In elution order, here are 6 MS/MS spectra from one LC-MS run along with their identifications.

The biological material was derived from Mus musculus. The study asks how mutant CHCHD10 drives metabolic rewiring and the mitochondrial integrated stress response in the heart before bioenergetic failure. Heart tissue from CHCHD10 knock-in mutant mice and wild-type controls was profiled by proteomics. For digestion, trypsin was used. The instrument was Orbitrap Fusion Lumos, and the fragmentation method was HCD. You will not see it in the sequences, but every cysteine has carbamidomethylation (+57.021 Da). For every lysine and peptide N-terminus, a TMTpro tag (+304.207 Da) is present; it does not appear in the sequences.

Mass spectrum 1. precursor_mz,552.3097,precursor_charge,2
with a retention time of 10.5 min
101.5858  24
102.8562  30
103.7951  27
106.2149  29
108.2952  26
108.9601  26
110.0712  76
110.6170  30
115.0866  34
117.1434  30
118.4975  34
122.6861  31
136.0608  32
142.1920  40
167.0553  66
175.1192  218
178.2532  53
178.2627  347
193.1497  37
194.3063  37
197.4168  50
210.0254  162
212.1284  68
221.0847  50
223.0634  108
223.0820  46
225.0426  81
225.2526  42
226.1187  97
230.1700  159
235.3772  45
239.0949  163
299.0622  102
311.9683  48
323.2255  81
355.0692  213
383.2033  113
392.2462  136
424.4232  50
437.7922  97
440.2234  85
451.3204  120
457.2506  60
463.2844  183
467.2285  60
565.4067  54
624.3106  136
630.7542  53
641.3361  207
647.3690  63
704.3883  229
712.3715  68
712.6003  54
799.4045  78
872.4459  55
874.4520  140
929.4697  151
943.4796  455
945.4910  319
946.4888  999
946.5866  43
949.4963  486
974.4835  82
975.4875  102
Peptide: SAPSGPQR
P(correct): 98%
Other candidates: none
Peaks accounted for:
101.5858  24 ?
102.8562  30 ?
103.7951  27 ?
106.2149  29 ?
108.2952  26 ?
108.9601  26 ?
110.0712  76 ?
110.6170  30 ?
115.0866  34 ?
117.1434  30 ?
118.4975  34 ?
122.6861  31 ?
136.0608  32 ?
142.1920  40 ?
167.0553  66 ?
175.1192  218 y1
178.2532  53 ?
178.2627  347 ?
193.1497  37 ?
194.3063  37 ?
197.4168  50 ?
210.0254  162 ?
212.1284  68 ?
221.0847  50 ?
223.0634  108 ?
223.0820  46 ?
225.0426  81 ?
225.2526  42 ?
226.1187  97 ?
230.1700  159 ?
235.3772  45 ?
239.0949  163 ?
299.0622  102 ?
311.9683  48 ?
323.2255  81 ?
355.0692  213 ?
383.2033  113 y3-NH3
392.2462  136 b1
424.4232  50 ?
437.7922  97 ?
440.2234  85 y4-NH3
451.3204  120 ?
457.2506  60 y4
463.2844  183 b2
467.2285  60 ?
565.4067  54 ?
624.3106  136 y6-NH3
630.7542  53 ?
641.3361  207 y6
647.3690  63 b4
704.3883  229 b5
712.3715  68 y7
712.6003  54 ?
799.4045  78 ?
872.4459  55 ?
874.4520  140 ?
929.4697  151 ?
943.4796  455 ?
945.4910  319 ?
946.4888  999 ?
946.5866  43 ?
949.4963  486 ?
974.4835  82 ?
975.4875  102 ?

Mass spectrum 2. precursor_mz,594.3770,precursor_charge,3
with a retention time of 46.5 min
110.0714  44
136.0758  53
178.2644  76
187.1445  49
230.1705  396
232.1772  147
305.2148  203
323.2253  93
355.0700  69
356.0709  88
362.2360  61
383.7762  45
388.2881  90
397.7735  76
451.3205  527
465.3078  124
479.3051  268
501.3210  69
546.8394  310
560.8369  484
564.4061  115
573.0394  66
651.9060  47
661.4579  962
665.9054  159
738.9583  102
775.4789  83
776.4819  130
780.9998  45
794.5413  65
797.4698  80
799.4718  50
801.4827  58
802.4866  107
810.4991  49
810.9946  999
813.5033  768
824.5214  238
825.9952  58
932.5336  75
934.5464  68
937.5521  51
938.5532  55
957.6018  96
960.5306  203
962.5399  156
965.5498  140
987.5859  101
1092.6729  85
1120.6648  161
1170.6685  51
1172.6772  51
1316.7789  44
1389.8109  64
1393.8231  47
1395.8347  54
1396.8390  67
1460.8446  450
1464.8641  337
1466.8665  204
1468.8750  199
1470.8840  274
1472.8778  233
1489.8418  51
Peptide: GKYYPLK
P(correct): 99%
Other candidates: none
Peaks accounted for:
110.0714  44 ?
136.0758  53 imm. Y
178.2644  76 ?
187.1445  49 ?
230.1705  396 ?
232.1772  147 ?
305.2148  203 whole tag
323.2253  93 ?
355.0700  69 ?
356.0709  88 ?
362.2360  61 b1
383.7762  45 ?
388.2881  90 ?
397.7735  76 b2++
451.3205  527 y1
465.3078  124 ?
479.3051  268 b3++
501.3210  69 ?
546.8394  310 ?
560.8369  484 b4++
564.4061  115 y2
573.0394  66 ?
651.9060  47 ?
661.4579  962 y3
665.9054  159 b6++
738.9583  102 ?
775.4789  83 ?
776.4819  130 ?
780.9998  45 ?
794.5413  65 b2
797.4698  80 ?
799.4718  50 ?
801.4827  58 ?
802.4866  107 ?
810.4991  49 ?
810.9946  999 ?
813.5033  768 ?
824.5214  238 y4
825.9952  58 ?
932.5336  75 ?
934.5464  68 ?
937.5521  51 ?
938.5532  55 ?
957.6018  96 b3
960.5306  203 ?
962.5399  156 ?
965.5498  140 ?
987.5859  101 y5
1092.6729  85 a4
1120.6648  161 b4
1170.6685  51 ?
1172.6772  51 ?
1316.7789  44 ?
1389.8109  64 ?
1393.8231  47 ?
1395.8347  54 ?
1396.8390  67 ?
1460.8446  450 ?
1464.8641  337 ?
1466.8665  204 ?
1468.8750  199 ?
1470.8840  274 ?
1472.8778  233 ?
1489.8418  51 ?

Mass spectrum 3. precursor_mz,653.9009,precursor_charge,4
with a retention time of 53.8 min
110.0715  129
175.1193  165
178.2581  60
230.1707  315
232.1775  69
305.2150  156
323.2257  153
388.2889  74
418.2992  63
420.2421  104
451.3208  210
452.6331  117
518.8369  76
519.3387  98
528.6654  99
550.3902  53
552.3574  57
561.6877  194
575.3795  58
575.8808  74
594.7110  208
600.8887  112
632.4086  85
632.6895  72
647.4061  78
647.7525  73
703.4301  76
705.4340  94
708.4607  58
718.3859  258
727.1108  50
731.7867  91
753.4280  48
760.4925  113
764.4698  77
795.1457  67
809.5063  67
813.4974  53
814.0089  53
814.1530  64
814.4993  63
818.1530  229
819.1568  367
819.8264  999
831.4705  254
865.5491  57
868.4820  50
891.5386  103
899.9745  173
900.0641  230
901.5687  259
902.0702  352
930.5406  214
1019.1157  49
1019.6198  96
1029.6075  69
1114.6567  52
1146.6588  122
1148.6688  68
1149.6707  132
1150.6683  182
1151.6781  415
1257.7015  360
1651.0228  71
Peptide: DAKKPMVVLGSSALQR
P(correct): 90%
Other candidates: none
Peaks accounted for:
110.0715  129 ?
175.1193  165 y1
178.2581  60 ?
230.1707  315 ?
232.1775  69 ?
305.2150  156 whole tag
323.2257  153 ?
388.2889  74 ?
418.2992  63 ?
420.2421  104 b1
451.3208  210 ?
452.6331  117 b4+++
518.8369  76 ?
519.3387  98 ?
528.6654  99 b6+++
550.3902  53 ?
552.3574  57 ?
561.6877  194 b7+++
575.3795  58 ?
575.8808  74 ?
594.7110  208 b8+++
600.8887  112 ?
632.4086  85 b9+++
632.6895  72 ?
647.4061  78 ?
647.7525  73 ?
703.4301  76 ?
705.4340  94 ?
708.4607  58 ?
718.3859  258 y7
727.1108  50 ?
731.7867  91 y15+++
753.4280  48 ?
760.4925  113 ?
764.4698  77 ?
795.1457  67 ?
809.5063  67 ?
813.4974  53 b15+++
814.0089  53 ?
814.1530  64 ?
814.4993  63 ?
818.1530  229 ?
819.1568  367 ?
819.8264  999 ?
831.4705  254 y8
865.5491  57 ?
868.4820  50 ?
891.5386  103 ?
899.9745  173 ?
900.0641  230 ?
901.5687  259 ?
902.0702  352 ?
930.5406  214 y9
1019.1157  49 ?
1019.6198  96 ?
1029.6075  69 y10
1114.6567  52 ?
1146.6588  122 ?
1148.6688  68 ?
1149.6707  132 ?
1150.6683  182 ?
1151.6781  415 ?
1257.7015  360 y12
1651.0228  71 ?

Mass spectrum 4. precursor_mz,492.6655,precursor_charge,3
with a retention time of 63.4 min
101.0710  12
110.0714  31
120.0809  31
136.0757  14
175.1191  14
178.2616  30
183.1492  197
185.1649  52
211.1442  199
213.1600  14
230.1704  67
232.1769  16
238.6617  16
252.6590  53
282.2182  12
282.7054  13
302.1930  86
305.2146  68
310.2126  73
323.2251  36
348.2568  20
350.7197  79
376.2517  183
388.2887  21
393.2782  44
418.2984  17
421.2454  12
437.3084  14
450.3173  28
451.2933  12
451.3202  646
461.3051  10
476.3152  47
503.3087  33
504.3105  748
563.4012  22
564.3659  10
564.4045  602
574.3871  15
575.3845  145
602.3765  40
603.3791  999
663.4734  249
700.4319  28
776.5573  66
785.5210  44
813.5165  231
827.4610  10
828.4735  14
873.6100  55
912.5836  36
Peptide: AQVPLVIK
P(correct): 99%
Other candidates: none
Peaks accounted for:
101.0710  12 imm. Q
110.0714  31 ?
120.0809  31 ?
136.0757  14 ?
175.1191  14 ?
178.2616  30 ?
183.1492  197 int(PL-CO)
185.1649  52 int(LV-CO)
211.1442  199 int(PL)
213.1600  14 int(LV)
230.1704  67 ?
232.1769  16 ?
238.6617  16 ?
252.6590  53 ?
282.2182  12 ?
282.7054  13 y2++
302.1930  86 ?
305.2146  68 whole tag
310.2126  73 int(VPL)
323.2251  36 ?
348.2568  20 a1
350.7197  79 ?
376.2517  183 b1
388.2887  21 ?
393.2782  44 ?
418.2984  17 ?
421.2454  12 ?
437.3084  14 y5++
450.3173  28 ?
451.2933  12 ?
451.3202  646 y1
461.3051  10 ?
476.3152  47 a2
503.3087  33 ?
504.3105  748 b2
563.4012  22 ?
564.3659  10 ?
564.4045  602 y2
574.3871  15 ?
575.3845  145 a3
602.3765  40 ?
603.3791  999 b3
663.4734  249 y3
700.4319  28 b4
776.5573  66 y4
785.5210  44 a5
813.5165  231 b5
827.4610  10 ?
828.4735  14 ?
873.6100  55 y5
912.5836  36 b6

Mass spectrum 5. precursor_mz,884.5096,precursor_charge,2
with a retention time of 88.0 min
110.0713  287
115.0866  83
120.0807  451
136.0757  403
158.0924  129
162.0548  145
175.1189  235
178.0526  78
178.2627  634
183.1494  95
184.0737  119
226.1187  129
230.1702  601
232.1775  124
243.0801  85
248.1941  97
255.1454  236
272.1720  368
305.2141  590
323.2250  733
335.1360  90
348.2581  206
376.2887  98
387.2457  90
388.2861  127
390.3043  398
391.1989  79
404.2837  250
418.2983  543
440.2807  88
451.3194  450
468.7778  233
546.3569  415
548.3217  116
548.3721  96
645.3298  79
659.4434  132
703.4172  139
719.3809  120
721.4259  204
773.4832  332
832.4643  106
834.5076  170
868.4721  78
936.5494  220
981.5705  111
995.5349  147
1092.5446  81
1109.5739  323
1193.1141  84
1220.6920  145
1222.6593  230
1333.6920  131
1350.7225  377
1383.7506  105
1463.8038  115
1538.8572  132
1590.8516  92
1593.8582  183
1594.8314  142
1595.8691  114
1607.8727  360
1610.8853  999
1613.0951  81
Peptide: LQLNYLGNYIPR
P(correct): 99%
Other candidates: none
Peaks accounted for:
110.0713  287 ?
115.0866  83 ?
120.0807  451 ?
136.0757  403 imm. Y
158.0924  129 y1-NH3
162.0548  145 ?
175.1189  235 y1
178.0526  78 ?
178.2627  634 ?
183.1494  95 ?
184.0737  119 ?
226.1187  129 ?
230.1702  601 ?
232.1775  124 ?
243.0801  85 ?
248.1941  97 ?
255.1454  236 y2-NH3
272.1720  368 y2
305.2141  590 whole tag
323.2250  733 ?
335.1360  90 int(GNY)
348.2581  206 ?
376.2887  98 ?
387.2457  90 ?
388.2861  127 ?
390.3043  398 a1
391.1989  79 int(LNY)
404.2837  250 ?
418.2983  543 b1
440.2807  88 ?
451.3194  450 ?
468.7778  233 ?
546.3569  415 b2
548.3217  116 y4
548.3721  96 ?
645.3298  79 y5-NH3
659.4434  132 b3
703.4172  139 ?
719.3809  120 y6
721.4259  204 ?
773.4832  332 b4
832.4643  106 y7
834.5076  170 ?
868.4721  78 ?
936.5494  220 b5
981.5705  111 ?
995.5349  147 y8
1092.5446  81 y9-NH3
1109.5739  323 y9
1193.1141  84 ?
1220.6920  145 b8
1222.6593  230 y10
1333.6920  131 y11-NH3
1350.7225  377 y11
1383.7506  105 b9
1463.8038  115 ?
1538.8572  132 ?
1590.8516  92 ?
1593.8582  183 ?
1594.8314  142 ?
1595.8691  114 ?
1607.8727  360 ?
1610.8853  999 ?
1613.0951  81 ?

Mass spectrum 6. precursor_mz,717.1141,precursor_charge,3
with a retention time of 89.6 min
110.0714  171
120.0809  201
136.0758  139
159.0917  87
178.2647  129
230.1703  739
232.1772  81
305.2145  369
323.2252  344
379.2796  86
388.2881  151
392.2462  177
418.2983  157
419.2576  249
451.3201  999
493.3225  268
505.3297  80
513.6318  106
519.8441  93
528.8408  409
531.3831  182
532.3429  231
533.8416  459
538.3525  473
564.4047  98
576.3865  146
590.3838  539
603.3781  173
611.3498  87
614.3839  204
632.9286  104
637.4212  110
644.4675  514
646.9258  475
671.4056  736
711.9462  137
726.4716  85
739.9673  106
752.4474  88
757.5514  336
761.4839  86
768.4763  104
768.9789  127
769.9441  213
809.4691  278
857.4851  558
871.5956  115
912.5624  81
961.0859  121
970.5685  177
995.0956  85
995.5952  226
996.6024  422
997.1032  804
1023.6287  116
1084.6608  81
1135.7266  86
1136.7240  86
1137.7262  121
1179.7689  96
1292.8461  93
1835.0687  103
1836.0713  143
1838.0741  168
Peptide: SLKELLWGYK
P(correct): 99%
Other candidates: none
Peaks accounted for:
110.0714  171 ?
120.0809  201 ?
136.0758  139 imm. Y
159.0917  87 imm. W
178.2647  129 ?
230.1703  739 ?
232.1772  81 ?
305.2145  369 whole tag
323.2252  344 ?
379.2796  86 ?
388.2881  151 ?
392.2462  177 b1
418.2983  157 ?
419.2576  249 ?
451.3201  999 y1
493.3225  268 ?
505.3297  80 b2
513.6318  106 ?
519.8441  93 ?
528.8408  409 ?
531.3831  182 ?
532.3429  231 ?
533.8416  459 b4++
538.3525  473 ?
564.4047  98 ?
576.3865  146 ?
590.3838  539 b5++
603.3781  173 ?
611.3498  87 ?
614.3839  204 y2
632.9286  104 ?
637.4212  110 ?
644.4675  514 ?
646.9258  475 b6++
671.4056  736 y3
711.9462  137 ?
726.4716  85 ?
739.9673  106 b7++
752.4474  88 ?
757.5514  336 ?
761.4839  86 ?
768.4763  104 b8++
768.9789  127 b8++ 13C
769.9441  213 ?
809.4691  278 ?
857.4851  558 y4
871.5956  115 ?
912.5624  81 ?
961.0859  121 ?
970.5685  177 y5
995.0956  85 ?
995.5952  226 ?
996.6024  422 ?
997.1032  804 ?
1023.6287  116 ?
1084.6608  81 ?
1135.7266  86 ?
1136.7240  86 ?
1137.7262  121 ?
1179.7689  96 b5
1292.8461  93 b6
1835.0687  103 ?
1836.0713  143 ?
1838.0741  168 ?
Further peaks fit a co-eluting peptide: LLLINNAATLGDVSK, 3+, precursor 717.44. Ions: b2 (531.3831), y2 (538.3525), y3 (637.4212), b3 (644.4675), y4 (752.4474), b4 (757.5514), y5 (809.4691), b5 (871.5956)